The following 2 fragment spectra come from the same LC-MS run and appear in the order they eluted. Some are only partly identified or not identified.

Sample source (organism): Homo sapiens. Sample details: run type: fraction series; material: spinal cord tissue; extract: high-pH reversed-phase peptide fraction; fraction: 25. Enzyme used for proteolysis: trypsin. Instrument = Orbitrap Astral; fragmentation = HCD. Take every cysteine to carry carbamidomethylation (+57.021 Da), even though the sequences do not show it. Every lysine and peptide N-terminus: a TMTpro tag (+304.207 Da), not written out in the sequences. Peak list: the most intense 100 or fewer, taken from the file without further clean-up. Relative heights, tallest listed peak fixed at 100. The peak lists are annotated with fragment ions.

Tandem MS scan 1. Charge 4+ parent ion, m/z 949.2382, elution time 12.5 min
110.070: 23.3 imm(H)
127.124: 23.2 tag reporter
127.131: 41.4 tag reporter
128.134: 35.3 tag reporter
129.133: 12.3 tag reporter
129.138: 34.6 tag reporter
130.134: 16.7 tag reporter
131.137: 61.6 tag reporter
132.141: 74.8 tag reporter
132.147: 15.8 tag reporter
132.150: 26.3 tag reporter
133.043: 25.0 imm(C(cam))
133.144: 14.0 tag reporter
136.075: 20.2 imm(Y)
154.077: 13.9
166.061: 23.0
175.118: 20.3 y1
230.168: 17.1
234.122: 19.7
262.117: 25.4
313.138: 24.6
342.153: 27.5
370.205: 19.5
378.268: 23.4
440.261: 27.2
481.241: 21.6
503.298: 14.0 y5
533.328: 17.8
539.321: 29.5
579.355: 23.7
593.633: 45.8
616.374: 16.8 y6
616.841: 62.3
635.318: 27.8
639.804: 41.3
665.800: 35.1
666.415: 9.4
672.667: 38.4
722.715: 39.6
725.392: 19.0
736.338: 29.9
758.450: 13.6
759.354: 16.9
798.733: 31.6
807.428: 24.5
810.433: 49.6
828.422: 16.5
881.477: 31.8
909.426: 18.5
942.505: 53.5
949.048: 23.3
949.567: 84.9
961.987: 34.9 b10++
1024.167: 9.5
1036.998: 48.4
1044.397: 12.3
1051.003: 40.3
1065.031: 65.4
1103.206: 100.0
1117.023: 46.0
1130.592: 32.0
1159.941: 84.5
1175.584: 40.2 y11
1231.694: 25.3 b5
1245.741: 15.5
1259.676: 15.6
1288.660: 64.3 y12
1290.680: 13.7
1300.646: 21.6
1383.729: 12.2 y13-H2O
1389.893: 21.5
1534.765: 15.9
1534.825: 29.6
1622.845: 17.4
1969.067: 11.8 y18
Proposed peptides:
* SKDYEFM(+15.99)WNPHLGYILTCPSNLGTGLR - 90%
Calculated mass: 3792.9253 Da | Error: -0.4 ppm | Observed mass: 3792.924 Da

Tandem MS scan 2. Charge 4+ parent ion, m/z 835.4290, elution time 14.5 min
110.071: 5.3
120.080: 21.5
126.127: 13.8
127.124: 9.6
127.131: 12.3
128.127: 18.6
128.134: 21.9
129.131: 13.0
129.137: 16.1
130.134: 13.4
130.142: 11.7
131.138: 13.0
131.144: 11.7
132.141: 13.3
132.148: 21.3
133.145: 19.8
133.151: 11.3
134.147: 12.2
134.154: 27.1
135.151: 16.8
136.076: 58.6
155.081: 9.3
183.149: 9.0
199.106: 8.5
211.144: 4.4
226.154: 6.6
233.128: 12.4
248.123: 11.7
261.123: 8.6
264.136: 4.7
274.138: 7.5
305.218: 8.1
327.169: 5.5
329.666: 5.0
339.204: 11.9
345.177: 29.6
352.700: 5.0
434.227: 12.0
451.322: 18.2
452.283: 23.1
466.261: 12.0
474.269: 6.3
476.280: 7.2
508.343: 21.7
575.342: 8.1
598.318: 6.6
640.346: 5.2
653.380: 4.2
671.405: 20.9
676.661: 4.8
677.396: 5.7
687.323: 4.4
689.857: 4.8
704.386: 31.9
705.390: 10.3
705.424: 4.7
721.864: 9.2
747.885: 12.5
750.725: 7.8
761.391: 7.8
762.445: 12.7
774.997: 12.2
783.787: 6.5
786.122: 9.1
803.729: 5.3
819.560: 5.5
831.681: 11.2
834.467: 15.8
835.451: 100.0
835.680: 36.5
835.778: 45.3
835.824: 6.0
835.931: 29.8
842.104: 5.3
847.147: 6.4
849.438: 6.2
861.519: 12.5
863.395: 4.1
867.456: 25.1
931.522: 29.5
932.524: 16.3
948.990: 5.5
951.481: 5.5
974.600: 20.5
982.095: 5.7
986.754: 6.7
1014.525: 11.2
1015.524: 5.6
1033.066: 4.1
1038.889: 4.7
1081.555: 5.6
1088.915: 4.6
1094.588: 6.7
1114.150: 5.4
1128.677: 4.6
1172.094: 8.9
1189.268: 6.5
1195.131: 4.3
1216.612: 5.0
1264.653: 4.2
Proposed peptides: no confident match
Observed mass: 3337.687 Da